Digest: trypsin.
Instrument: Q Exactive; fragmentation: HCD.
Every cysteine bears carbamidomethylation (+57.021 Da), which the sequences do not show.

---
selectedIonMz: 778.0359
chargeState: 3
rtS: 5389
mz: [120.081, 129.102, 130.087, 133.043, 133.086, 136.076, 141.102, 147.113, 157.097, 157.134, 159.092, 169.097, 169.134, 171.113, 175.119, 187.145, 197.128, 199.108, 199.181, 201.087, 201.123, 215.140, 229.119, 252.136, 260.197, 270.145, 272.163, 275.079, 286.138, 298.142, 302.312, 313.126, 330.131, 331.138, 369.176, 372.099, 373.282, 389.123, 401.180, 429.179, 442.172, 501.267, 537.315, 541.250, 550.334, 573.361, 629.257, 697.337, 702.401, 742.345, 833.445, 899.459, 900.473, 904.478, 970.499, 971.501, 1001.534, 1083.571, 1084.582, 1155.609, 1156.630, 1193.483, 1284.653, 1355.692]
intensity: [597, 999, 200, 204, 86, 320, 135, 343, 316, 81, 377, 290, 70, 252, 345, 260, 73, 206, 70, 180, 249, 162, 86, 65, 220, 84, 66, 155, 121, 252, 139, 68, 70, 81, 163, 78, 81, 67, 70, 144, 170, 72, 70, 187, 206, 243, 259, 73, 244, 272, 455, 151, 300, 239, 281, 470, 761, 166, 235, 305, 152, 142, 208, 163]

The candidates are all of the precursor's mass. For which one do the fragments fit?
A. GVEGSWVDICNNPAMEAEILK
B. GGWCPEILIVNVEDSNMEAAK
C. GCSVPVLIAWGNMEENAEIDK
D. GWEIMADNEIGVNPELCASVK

A, GVEGSWVDICNNPAMEAEILK. The counts of b and y ions that match are 12 for A, 1 for B, 2 for C and 1 for D.

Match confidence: almost certain, 99%
Matched peaks: 129.102 (a2) | 130.087 (y1-NH3) | 133.043 (imm(C(cam))) | 147.113 (y1) | 157.097 (b2) | 159.092 (imm(W)) | 187.145 (y3²⁺) | 260.197 (y2) | 286.138 (b3) | 330.131 (internal EAE) | 331.138 (internal GSW) | 373.282 (y3) | 389.123 (internal CNN) | 401.180 (internal WVD) | 429.179 (internal PAME) | 501.267 (y9²⁺) | 573.361 (y5) | 629.257 (internal PAMEAE) | 697.337 (b7-H2O) | 702.401 (y6) | 833.445 (y7) | 904.478 (y8) | 1001.534 (y9)